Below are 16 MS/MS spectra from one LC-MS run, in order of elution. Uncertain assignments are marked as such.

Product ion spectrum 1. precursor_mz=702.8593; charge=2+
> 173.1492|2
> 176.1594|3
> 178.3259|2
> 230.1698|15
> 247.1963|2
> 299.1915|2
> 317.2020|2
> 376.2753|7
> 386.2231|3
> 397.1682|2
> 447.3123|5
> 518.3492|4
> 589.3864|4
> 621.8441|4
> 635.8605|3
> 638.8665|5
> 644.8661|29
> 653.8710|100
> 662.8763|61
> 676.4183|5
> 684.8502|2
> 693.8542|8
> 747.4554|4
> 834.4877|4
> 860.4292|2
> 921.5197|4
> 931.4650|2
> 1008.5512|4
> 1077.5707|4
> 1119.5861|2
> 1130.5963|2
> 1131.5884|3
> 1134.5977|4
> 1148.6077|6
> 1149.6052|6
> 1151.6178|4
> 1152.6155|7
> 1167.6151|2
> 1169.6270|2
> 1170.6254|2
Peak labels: 230.1698 [tag ion], 376.2753 [y1], 386.2231 [b2-H3PO4], 397.1682 [b1], 447.3123 [y2], 518.3492 [y3], 589.3864 [y4], 653.8710 [precursor-H3PO4^2+], 676.4183 [y5], 693.8542 [precursor-H2O^2+], 747.4554 [y6], 834.4877 [y7], 860.4292 [b8-H3PO4], 921.5197 [y8], 931.4650 [b9-H3PO4], 1008.5512 [y9]
Peptide call: (+229.16)-S(+79.97)SSSASAAAK(+229.16) (0.95)
Monoisotopic mass: 1403.7063 Da
Measured neutral mass: 1403.704 Da
Peptide ends: one end was not made by the enzyme

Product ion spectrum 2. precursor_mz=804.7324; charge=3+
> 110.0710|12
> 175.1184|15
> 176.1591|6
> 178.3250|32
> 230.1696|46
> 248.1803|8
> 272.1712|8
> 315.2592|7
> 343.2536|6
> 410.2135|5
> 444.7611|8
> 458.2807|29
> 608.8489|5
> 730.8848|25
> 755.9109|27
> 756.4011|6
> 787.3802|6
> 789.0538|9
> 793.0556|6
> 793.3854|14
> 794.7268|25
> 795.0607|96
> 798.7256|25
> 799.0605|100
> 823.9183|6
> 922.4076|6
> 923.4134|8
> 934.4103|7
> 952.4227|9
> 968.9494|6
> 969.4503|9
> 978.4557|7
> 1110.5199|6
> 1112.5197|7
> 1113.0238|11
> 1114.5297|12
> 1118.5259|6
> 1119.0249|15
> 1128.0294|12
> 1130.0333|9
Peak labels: 110.0710 [Imm-H], 175.1184 [y1], 230.1696 [tag ion], 272.1712 [y2], 315.2592 [a1], 343.2536 [b1], 410.2135 [y4-H2O], 458.2807 [b2], 608.8489 [b7^2+], 730.8848 [b9^2+], 798.7256 [precursor-H2O^3+], 799.0605 [precursor-NH3^3+], 823.9183 [b11^2+], 934.4103 [y9-H2O], 952.4227 [y9], 968.9494 [y16-H2O^2+], 969.4503 [y16-NH3^2+]
Peptide call: (+229.16)-IDASK(+229.16)NEEDEGHSNS(-18.01)SPR (0.15); else (+229.16)-IDASK(+229.16)NEEDEGHSNSS(-18.01)PR (0.15); else (+229.16)-IDASK(+229.16)NEEDEGHS(-18.01)NSSPR (0.10)
The doubt is over which residue is modified.
Measured neutral mass: 2411.175 Da

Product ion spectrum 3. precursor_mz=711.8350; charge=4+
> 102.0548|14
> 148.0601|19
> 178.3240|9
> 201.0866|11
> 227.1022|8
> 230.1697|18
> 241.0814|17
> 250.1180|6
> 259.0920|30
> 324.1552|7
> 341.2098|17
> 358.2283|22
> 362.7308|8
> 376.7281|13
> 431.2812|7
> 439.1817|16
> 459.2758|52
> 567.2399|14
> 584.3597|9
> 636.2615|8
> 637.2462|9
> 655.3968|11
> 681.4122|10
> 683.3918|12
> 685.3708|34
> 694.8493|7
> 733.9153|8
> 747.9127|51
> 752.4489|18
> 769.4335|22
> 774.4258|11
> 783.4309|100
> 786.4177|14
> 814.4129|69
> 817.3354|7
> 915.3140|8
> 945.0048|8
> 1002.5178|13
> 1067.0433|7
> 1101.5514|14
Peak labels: 102.0548 [Imm-E], 148.0601 [y1], 201.0866 [int EA], 227.1022 [int PE], 230.1697 [tag ion], 259.0920 [y2-H2O], 324.1552 [int EPP], 358.2283 [b1], 431.2812 [a2], 439.1817 [int PPED], 459.2758 [b2], 567.2399 [int PPEDQ], 584.3597 [int PK(+229.16)E], 655.3968 [int PK(+229.16)EA], 681.4122 [int EPPK(+229.16)], 683.3918 [b8^2+], 685.3708 [b4], 747.9127 [b9^2+], 752.4489 [int PPK(+229.16)EA], 774.4258 [b10-H2O^2+], 783.4309 [b10^2+], 786.4177 [a5], 814.4129 [b5], 945.0048 [b13^2+], 1002.5178 [b14^2+]
Peptide call: (+229.16)-QTPEEPPK(+229.16)EAPPEDQS(+79.97)PTAEE (0.85); else (+229.16)-QTPEEPPK(+229.16)EAPPEDQSPT(+79.97)AEE (0.15)
The doubt is over which residue is modified.
Monoisotopic mass: 2843.3156 Da
Measured neutral mass: 2843.311 Da
Peptide ends: one end was not made by the enzyme

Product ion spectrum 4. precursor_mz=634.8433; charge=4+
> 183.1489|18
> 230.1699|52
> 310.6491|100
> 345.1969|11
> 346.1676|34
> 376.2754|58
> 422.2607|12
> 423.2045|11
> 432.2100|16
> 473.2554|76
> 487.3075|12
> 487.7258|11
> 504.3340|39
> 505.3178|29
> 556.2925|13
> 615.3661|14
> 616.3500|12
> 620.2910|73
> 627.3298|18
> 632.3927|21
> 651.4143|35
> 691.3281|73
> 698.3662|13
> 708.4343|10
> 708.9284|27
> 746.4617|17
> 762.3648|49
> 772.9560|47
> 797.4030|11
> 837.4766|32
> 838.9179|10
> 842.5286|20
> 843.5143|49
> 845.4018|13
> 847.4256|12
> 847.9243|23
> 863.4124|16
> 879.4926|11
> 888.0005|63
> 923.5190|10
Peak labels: 230.1699 [tag ion], 345.1969 [b1], 376.2754 [y1], 422.2607 [y5^2+], 473.2554 [b2], 487.3075 [y2-NH3], 504.3340 [y2], 556.2925 [b3-CH4SO], 615.3661 [y3-H2O], 616.3500 [y3-NH3], 620.2910 [b3], 627.3298 [b4-CH4SO], 651.4143 [y7^2+], 691.3281 [b4], 698.3662 [b5-CH4SO], 708.9284 [y8^2+], 746.4617 [y4], 762.3648 [b5], 772.9560 [y9^2+], 837.4766 [y10^2+], 838.9179 [b11-NH3^2+], 843.5143 [y5], 845.4018 [b6-H2O], 847.4256 [b11^2+], 847.9243 [b11^2+ M+1], 863.4124 [b6], 879.4926 [y11-NH3^2+], 888.0005 [y11^2+], 923.5190 [y12^2+]
Peptide call: (+229.16)-DQM(+15.99)AATEQDK(+229.16)TPLQ(+0.98)QK(+229.16) (0.50); else (+229.16)-DQM(+15.99)AATEQDK(+229.16)TPLQQ(+0.98)K(+229.16) (0.35)
The doubt is over which residue is modified.
Measured neutral mass: 2535.344 Da

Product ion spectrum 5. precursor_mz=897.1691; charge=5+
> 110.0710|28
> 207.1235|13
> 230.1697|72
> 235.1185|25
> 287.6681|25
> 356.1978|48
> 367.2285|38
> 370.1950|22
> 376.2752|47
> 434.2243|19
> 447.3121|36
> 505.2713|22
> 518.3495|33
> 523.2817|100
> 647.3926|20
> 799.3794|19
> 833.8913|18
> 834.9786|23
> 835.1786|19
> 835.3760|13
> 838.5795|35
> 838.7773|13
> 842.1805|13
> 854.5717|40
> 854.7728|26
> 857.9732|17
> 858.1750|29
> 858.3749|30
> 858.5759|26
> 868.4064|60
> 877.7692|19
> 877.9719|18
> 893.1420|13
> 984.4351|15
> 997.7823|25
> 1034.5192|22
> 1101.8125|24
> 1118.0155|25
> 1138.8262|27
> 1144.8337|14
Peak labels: 110.0710 [Imm-H], 230.1697 [tag ion], 367.2285 [b1], 376.2752 [y1], 447.3121 [y2], 518.3495 [y3], 523.2817 [b3-H3PO4], 647.3926 [y4], 799.3794 [y11^2+], 833.8913 [y12-H3PO4^2+], 984.4351 [y15-H3PO4^2+], 1034.5192 [y7], 1118.0155 [y18-H3PO4^2+]
Peptide call: (+229.16)-HSS(+79.97)PHQS(+79.97)EDEEEPRDGPLGEDS(+79.97)ERYDEEEEAAK(+229.16) (0.60); else (+229.16)-HS(+79.97)SPHQS(+79.97)EDEEEPRDGPLGEDS(+79.97)ERYDEEEEAAK(+229.16) (0.10)
The doubt is over which residue is modified.
Measured neutral mass: 4480.809 Da

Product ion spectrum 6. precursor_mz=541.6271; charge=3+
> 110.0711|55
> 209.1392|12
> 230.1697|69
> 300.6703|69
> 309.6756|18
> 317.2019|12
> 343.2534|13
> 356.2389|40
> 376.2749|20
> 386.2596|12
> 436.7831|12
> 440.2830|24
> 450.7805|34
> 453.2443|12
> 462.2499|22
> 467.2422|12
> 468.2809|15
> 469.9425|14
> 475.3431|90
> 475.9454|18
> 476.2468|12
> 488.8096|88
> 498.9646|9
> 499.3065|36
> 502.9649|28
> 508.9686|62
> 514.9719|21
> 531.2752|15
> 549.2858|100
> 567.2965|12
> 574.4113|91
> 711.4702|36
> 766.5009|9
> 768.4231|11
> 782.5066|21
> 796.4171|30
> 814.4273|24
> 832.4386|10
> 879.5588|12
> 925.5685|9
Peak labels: 110.0711 [Imm-H], 230.1697 [tag ion], 356.2389 [y4^2+], 440.2830 [y6^2+], 462.2499 [b2-H3PO4], 475.3431 [y2], 476.2468 [b7-H3PO4^2+], 488.8096 [y7^2+], 508.9686 [precursor-H3PO4^3+], 549.2858 [b3-H3PO4], 574.4113 [y3], 711.4702 [y4], 782.5066 [y5], 814.4273 [b6-H3PO4], 879.5588 [y6]
Peptide call: (+229.16)-YS(+79.97)SPPAHVK(+229.16)V (0.55); else (+229.16)-YSS(+79.97)PPAHVK(+229.16)V (0.45)
The doubt is over which residue is modified.
Measured neutral mass: 1621.859 Da

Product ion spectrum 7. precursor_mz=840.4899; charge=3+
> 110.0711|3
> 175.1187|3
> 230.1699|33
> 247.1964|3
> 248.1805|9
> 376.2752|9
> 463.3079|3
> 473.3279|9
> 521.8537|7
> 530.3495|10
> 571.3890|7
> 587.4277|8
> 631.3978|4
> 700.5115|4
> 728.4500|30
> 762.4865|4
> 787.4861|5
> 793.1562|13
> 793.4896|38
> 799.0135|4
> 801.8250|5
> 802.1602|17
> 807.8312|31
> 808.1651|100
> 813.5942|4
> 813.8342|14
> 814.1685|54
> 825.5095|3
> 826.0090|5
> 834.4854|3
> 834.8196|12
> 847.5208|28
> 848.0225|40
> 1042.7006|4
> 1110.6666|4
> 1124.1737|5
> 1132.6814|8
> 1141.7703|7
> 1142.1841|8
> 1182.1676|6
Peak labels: 230.1699 [tag ion], 376.2752 [y1], 473.3279 [y2], 521.8537 [b6^2+], 530.3495 [y3], 571.3890 [b7^2+], 587.4277 [b1], 631.3978 [y4], 700.5115 [b2], 728.4500 [y5], 762.4865 [b10^2+], 807.8312 [precursor-H3PO4^3+], 813.5942 [b3], 834.4854 [precursor-H2O^3+], 834.8196 [precursor-NH3^3+], 847.5208 [b12-H3PO4^2+], 848.0225 [b12-H3PO4^2+ M+1], 1042.7006 [b6], 1141.7703 [b7]
Peptide call: (+229.16)-K(+229.16)LIGTAVPQ(+0.98)RT(+79.97)SPTGPK(+229.16) (0.85); else (+229.16)-K(+229.16)LIGTAVPQRTS(+79.97)PTGPK(+229.16) selected as M+1 (0.05)
Monoisotopic mass: 2518.4493 Da
Measured neutral mass: 2518.448 Da

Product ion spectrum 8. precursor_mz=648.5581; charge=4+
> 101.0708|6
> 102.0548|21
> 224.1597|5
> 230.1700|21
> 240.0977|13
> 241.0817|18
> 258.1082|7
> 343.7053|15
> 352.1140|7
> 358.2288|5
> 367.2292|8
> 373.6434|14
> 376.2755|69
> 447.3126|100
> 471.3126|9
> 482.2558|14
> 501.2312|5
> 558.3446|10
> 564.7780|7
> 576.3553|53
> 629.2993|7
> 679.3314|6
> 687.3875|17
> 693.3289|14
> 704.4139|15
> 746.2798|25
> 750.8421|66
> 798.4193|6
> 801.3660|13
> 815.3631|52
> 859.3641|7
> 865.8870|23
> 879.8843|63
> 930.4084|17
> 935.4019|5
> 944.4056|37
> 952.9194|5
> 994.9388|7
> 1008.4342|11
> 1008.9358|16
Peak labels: 101.0708 [Imm-Q], 102.0548 [Imm-E], 224.1597 [y2^2+], 230.1700 [tag ion], 240.0977 [int EQ-H2O], 258.1082 [int EQ], 343.7053 [y4-H2O^2+], 367.2292 [b1], 373.6434 [b4^2+], 376.2755 [y1], 447.3126 [y2], 482.2558 [b2], 558.3446 [y3-H2O], 564.7780 [b7^2+], 576.3553 [y3], 629.2993 [b8^2+], 687.3875 [y4-NH3], 693.3289 [b9^2+], 704.4139 [y4], 746.2798 [b4], 750.8421 [b10^2+], 815.3631 [b11^2+], 859.3641 [b5], 879.8843 [b12^2+], 935.4019 [b13-H2O^2+], 944.4056 [b13^2+], 1008.4342 [b14^2+], 1008.9358 [b14^2+ M+1]
Peptide call: (+229.16)-HDC(+45.99)DLLREQDEEEQEAK(+229.16) (0.75)
Measured neutral mass: 2590.203 Da

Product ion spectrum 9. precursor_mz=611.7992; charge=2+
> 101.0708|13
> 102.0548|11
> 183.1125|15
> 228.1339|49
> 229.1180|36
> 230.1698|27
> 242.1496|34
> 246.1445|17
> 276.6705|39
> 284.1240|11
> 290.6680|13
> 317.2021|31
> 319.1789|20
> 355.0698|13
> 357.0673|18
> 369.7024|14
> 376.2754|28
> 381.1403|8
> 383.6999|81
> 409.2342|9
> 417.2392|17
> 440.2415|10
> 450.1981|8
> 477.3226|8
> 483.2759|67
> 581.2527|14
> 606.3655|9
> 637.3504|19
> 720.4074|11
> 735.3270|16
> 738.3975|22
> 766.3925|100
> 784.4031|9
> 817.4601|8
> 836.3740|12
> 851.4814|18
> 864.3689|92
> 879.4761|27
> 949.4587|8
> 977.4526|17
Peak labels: 101.0708 [Imm-Q], 102.0548 [Imm-E], 228.1339 [y2-H2O], 229.1180 [y2-NH3], 230.1698 [tag ion], 242.1496 [int LQ], 246.1445 [y2], 284.1240 [int PGE], 317.2021 [b1], 483.2759 [b3-H3PO4], 581.2527 [b3], 637.3504 [b5-H3PO4], 735.3270 [b5], 766.3925 [b6-H3PO4], 836.3740 [a6], 864.3689 [b6], 879.4761 [b7-H3PO4], 949.4587 [a7], 977.4526 [b7]
Peptide call: (+229.16)-SPS(+79.97)PGELQV (0.99)
Monoisotopic mass: 1221.5845 Da
Measured neutral mass: 1221.584 Da
Peptide ends: one end was not made by the enzyme

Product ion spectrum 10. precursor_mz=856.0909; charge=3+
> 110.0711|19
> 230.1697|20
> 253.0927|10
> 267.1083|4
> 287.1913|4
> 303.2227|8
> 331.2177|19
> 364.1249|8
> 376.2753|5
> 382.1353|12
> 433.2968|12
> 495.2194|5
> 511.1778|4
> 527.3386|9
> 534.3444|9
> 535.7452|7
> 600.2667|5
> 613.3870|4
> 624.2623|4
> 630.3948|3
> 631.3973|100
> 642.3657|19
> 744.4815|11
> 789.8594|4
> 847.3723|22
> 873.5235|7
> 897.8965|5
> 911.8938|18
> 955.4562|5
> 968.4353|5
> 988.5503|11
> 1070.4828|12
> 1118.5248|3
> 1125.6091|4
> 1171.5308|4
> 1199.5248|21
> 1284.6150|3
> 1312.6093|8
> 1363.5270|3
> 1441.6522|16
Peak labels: 110.0711 [Imm-H], 230.1697 [tag ion], 253.0927 [int HD], 267.1083 [int EH], 303.2227 [a1], 331.2177 [b1], 364.1249 [int EHD-H2O], 376.2753 [y1], 382.1353 [int EHD], 433.2968 [y2], 495.2194 [int IEHD], 511.1778 [int EHDE], 527.3386 [b3], 534.3444 [y3], 613.3870 [y4-H2O], 631.3973 [y4], 642.3657 [b4], 744.4815 [y5], 789.8594 [b12^2+], 847.3723 [b13^2+], 873.5235 [y6], 911.8938 [b14^2+], 955.4562 [b7], 968.4353 [b15^2+], 988.5503 [y7], 1070.4828 [b8], 1118.5248 [y18^2+], 1125.6091 [y8], 1171.5308 [a9], 1199.5248 [b9], 1284.6150 [a10], 1312.6093 [b10], 1441.6522 [b11]
Peptide call: (+229.16)-TPVDES(-18.01)DDEIEHDEIPTGK(+229.16) (0.55); else (+229.16)-TPVDESD(-18.01)DEIEHDEIPTGK(+229.16) (0.15); else (+229.16)-TPVDE(-18.01)SDDEIEHDEIPTGK(+229.16) (0.10); else (+229.16)-TPVDESDD(-18.01)EIEHDEIPTGK(+229.16) (0.05)
The doubt is over which residue is modified.
Measured neutral mass: 2565.251 Da

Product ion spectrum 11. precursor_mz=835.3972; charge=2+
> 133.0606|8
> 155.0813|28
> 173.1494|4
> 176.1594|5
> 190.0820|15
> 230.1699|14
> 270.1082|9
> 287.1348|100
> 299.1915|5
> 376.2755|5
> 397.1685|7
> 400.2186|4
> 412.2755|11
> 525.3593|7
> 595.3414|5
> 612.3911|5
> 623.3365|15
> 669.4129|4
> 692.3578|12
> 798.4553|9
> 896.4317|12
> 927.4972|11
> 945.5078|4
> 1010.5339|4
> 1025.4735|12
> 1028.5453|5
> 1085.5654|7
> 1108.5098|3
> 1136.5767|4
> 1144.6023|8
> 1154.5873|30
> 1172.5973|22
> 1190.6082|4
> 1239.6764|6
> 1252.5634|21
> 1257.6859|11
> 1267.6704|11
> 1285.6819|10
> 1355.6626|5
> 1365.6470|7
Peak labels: 133.0606 [y1], 155.0813 [int PG], 190.0820 [y2], 230.1699 [tag ion], 270.1082 [y3-NH3], 287.1348 [y3], 397.1685 [b1], 400.2186 [y4], 412.2755 [b2-H3PO4], 525.3593 [b3-H3PO4], 595.3414 [a3], 612.3911 [b4-H3PO4], 623.3365 [b3], 669.4129 [b5-H3PO4], 692.3578 [b4-H2O], 798.4553 [b6-H3PO4], 896.4317 [b6], 927.4972 [b7-H3PO4], 1025.4735 [b7], 1028.5453 [b8-H3PO4], 1085.5654 [b9-H3PO4], 1108.5098 [b8-H2O], 1172.5973 [b10-H3PO4], 1252.5634 [b10-H2O], 1285.6819 [b11-H3PO4], 1365.6470 [b11-H2O]
Peptide call: (+229.16)-S(+79.97)LLSGEETGSLPGN (0.99)
Monoisotopic mass: 1668.7811 Da
Measured neutral mass: 1668.780 Da
Peptide ends: one end was not made by the enzyme

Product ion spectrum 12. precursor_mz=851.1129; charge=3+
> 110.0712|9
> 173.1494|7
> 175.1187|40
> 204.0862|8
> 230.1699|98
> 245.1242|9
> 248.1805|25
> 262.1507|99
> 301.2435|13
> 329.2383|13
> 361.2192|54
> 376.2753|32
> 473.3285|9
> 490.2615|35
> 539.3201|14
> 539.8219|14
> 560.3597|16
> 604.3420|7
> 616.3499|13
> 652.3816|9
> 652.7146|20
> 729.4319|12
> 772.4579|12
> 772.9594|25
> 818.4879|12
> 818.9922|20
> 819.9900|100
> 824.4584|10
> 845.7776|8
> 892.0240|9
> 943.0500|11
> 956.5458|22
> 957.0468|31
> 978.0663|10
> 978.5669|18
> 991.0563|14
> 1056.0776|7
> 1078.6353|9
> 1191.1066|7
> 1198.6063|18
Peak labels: 175.1187 [y1], 230.1699 [tag ion], 245.1242 [y2-NH3], 262.1507 [y2], 301.2435 [a1], 329.2383 [b1], 361.2192 [y3], 490.2615 [y4], 539.3201 [b5^2+], 539.8219 [b5^2+ M+1]
Peptide call: (+229.16)-VFEK(+229.16)DEAK(+229.16)FEC(+45.99)EVSR selected as M+2 (0.85)
Monoisotopic mass: 2548.3274 Da
Measured neutral mass: 2550.317 Da (M+2 peak)

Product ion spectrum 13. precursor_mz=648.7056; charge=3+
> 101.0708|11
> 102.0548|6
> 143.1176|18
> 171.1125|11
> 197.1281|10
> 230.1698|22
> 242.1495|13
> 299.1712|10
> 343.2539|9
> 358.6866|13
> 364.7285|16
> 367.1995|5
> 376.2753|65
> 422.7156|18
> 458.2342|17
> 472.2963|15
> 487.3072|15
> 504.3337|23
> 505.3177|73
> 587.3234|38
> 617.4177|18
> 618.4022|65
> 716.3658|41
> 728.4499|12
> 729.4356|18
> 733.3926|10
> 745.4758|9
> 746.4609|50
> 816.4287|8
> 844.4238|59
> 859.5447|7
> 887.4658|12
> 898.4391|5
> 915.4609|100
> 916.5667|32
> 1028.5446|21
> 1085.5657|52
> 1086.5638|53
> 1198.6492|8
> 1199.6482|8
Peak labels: 101.0708 [Imm-Q], 102.0548 [Imm-E], 143.1176 [int IG-CO], 171.1125 [int IG], 230.1698 [tag ion], 242.1495 [int IQ], 299.1712 [int GIQ], 343.2539 [b1], 376.2753 [y1], 472.2963 [b2], 487.3072 [y2-H2O], 505.3177 [y2], 587.3234 [b3], 618.4022 [y3], 716.3658 [b4], 728.4499 [y4-H2O], 729.4356 [y4-NH3], 746.4609 [y4], 816.4287 [a5], 844.4238 [b5], 859.5447 [y5], 887.4658 [a6], 898.4391 [b6-NH3], 915.4609 [b6], 916.5667 [y6], 1028.5446 [b7], 1085.5657 [b8], 1086.5638 [b8 M+1], 1198.6492 [b9], 1199.6482 [b9 M+1]
Peptide call: (+229.16)-IEDEQAIGIQLQ(+0.98)K(+229.16) (0.90); else (+229.16)-IEDEQAIGIQ(+0.98)LQK(+229.16) (0.05)
The doubt is over which residue is modified.
Monoisotopic mass: 1943.0981 Da
Measured neutral mass: 1943.095 Da

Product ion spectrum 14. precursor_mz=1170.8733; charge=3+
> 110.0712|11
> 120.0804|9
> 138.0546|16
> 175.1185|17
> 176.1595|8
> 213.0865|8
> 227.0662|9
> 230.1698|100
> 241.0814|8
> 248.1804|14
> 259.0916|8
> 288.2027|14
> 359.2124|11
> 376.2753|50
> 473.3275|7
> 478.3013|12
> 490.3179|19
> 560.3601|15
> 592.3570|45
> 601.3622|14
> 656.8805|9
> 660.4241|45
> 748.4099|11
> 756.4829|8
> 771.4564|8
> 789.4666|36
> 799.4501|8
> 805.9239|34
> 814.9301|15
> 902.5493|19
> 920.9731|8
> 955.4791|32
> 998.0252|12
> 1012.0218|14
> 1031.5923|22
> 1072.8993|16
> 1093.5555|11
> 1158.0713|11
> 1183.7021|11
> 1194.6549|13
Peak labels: 230.1698 [tag ion], 359.2124 [b1], 376.2753 [y1], 478.3013 [b5-H3PO4^2+], 490.3179 [y2], 592.3570 [b7-H3PO4^2+], 656.8805 [b8-H3PO4^2+], 660.4241 [y4], 771.4564 [y5-H2O], 789.4666 [y5], 814.9301 [b12-H3PO4^2+], 902.5493 [y6], 1031.5923 [y7], 1183.7021 [b7-H3PO4], 1194.6549 [y8]
Peptide call: (+229.16)-EGK(+229.16)LS(+79.97)LDEGGSDT(+79.97)ES(+79.97)LYEIEGLNK(+229.16) (0.65); else (+229.16)-EGK(+229.16)LS(+79.97)LDEGGS(+79.97)DTES(+79.97)LYEIEGLNK(+229.16) (0.15); else (+229.16)-EGK(+229.16)LS(+79.97)LDEGGS(+79.97)DT(+79.97)ESLYEIEGLNK(+229.16) (0.10)
The doubt is over which residue is modified.
Measured neutral mass: 3509.598 Da

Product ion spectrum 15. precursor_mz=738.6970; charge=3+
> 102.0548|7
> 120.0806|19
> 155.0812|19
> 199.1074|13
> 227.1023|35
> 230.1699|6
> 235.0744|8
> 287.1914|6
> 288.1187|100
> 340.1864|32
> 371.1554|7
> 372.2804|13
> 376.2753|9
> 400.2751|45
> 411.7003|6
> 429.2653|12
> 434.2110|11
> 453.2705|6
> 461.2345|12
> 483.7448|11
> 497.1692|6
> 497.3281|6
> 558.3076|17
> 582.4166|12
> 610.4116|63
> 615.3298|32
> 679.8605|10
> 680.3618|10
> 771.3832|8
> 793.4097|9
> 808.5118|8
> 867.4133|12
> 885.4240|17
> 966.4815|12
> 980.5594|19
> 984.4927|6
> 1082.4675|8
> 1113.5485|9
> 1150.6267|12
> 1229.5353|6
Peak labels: 102.0548 [Imm-E], 155.0812 [int PG], 199.1074 [int PT], 227.1023 [int PE], 230.1699 [tag ion], 287.1914 [b1], 288.1187 [y3], 340.1864 [int PEL], 371.1554 [int PTGD], 372.2804 [a2], 400.2751 [b2], 453.2705 [int PELL], 497.3281 [b3], 582.4166 [a4], 610.4116 [b4], 808.5118 [b6], 966.4815 [y9], 980.5594 [b8], 1150.6267 [b10-H3PO4]
Peptide call: (+229.16)-GIPLPTGDTS(+79.97)PEPELLPGD (0.75); else (+229.16)-GIPLPTGDT(+79.97)SPEPELLPGD (0.15)
The doubt is over which residue is modified.
Measured neutral mass: 2213.069 Da

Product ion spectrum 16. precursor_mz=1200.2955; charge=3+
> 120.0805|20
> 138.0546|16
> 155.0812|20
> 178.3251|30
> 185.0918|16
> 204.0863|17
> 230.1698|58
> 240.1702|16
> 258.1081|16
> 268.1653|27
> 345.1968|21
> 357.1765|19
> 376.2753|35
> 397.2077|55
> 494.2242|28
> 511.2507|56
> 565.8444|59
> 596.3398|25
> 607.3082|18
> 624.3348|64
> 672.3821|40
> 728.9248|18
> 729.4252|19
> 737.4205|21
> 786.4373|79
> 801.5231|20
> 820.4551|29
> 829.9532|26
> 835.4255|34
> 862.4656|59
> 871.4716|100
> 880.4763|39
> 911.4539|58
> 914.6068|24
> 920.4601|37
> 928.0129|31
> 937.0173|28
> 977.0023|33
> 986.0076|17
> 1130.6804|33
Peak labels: 230.1698 [tag ion], 268.1653 [int IPG], 345.1968 [b1], 357.1765 [int IEN], 397.2077 [int PGIE], 511.2507 [int PGIEN], 565.8444 [b6^2+], 624.3348 [int PGIENI], 672.3821 [b9-H3PO4^2+], 728.9248 [b10-H3PO4^2+], 729.4252 [b10-H3PO4^2+ M+1], 786.4373 [b11-H3PO4^2+], 801.5231 [b3], 829.9532 [b12-H3PO4^2+], 835.4255 [b11^2+], 880.4763 [b13-H3PO4^2+], 914.6068 [b4], 920.4601 [b13-H2O^2+], 937.0173 [b14-H3PO4^2+], 977.0023 [b14-H2O^2+], 986.0076 [b14^2+], 1130.6804 [b6]
Peptide call: (+229.16)-DK(+229.16)VLTDSGS(+79.97)LDSTIPGIENIITVTTEQLT (0.50); else (+229.16)-DK(+229.16)VLTDS(+79.97)GSLDSTIPGIENIITVTTEQLT (0.35)
The doubt is over which residue is modified.
Measured neutral mass: 3597.865 Da

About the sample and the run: The sample under study is from Mus musculus. The protease here was trypsin. Source instrument: Orbitrap Fusion Lumos.